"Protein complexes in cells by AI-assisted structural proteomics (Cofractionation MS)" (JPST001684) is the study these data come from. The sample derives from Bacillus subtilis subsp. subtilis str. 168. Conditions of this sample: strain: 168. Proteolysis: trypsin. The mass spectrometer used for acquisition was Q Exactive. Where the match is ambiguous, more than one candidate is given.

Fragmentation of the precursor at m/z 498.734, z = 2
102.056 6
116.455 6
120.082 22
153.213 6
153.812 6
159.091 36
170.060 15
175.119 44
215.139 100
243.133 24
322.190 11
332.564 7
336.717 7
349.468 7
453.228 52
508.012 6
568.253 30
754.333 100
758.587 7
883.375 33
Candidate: IEWDMFR
Confidence in the match: almost certain, 99%
Close rivals: nothing close
Explained intensity: 87%
Cleavages seen: 6 of 6
Protein match: Glutamine synthetase (glnA, P12425)
Species: Bacillus subtilis
Observed mass: 995.453 Da
Termini: one end was not made by the enzyme
Matched peaks: 102.056: Imm-E; 120.082: Imm-F; 159.091: Imm-W; 175.119: y1; 215.139: a2; 243.133: b2; 322.190: y2; 453.228: y3; 568.253: y4; 754.333: y5; 883.375: y6